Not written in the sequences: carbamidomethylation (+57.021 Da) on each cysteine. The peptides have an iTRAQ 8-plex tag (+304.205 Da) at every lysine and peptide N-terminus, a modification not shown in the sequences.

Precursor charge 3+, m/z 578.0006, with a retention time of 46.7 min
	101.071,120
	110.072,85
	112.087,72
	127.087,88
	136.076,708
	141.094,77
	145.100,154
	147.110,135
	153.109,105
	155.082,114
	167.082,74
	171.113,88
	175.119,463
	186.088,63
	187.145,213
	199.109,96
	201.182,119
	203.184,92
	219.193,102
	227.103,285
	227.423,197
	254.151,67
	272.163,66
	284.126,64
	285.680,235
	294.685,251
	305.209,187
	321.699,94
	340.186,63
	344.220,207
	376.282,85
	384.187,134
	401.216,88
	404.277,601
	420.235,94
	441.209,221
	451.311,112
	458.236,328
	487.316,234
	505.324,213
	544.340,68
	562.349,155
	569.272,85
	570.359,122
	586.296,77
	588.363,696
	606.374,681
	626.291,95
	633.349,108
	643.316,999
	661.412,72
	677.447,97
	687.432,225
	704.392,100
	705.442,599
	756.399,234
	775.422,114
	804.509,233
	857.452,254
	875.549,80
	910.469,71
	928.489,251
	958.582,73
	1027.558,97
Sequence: VTTVVATLGQGPER [high]
Mods: only the fixed ones; Elemental formula: C68[13C]7H130N21[15N]O24; Calculated monoisotopic mass: 1730.9834 Da; Precursor error: -2.0 ppm; Explained intensity: 67%; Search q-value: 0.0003; Observed mass: 1730.980 Da; Order taken from the database: P12-E13
Peak identities:
101.071  immonium Q
112.087  immonium R-NH3
127.087  int GP-CO
155.082  int GP
171.113  int VA
175.119  y1
186.088  int GQ
199.109  int PE-CO
227.103  int PE
254.151  int VAT-H2O
272.163  int VAT
284.126  int GPE
376.282  a1
384.187  y3-NH3
401.216  y3
404.277  b1
441.209  y4-NH3
458.236  y4
487.316  b2-H2O
505.324  b2
569.272  y5-NH3
586.296  y5
588.363  b3-H2O
606.374  b3
626.291  y6-NH3
643.316  y6
677.447  a4
687.432  b4-H2O
705.442  b4
756.399  y7
804.509  b5
857.452  y8
875.549  b6
910.469  y9-H2O
928.489  y9
958.582  b7-H2O
1027.558  y10

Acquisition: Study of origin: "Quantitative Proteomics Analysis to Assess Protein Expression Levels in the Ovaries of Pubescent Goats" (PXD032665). Material from Capra hircus was analysed. Sample conditions: strain: Anhui white goat; material: ovary; itraq mix: prepubertal and pubertal ovaries. Enzyme: trypsin. The instrument was Q Exactive HF.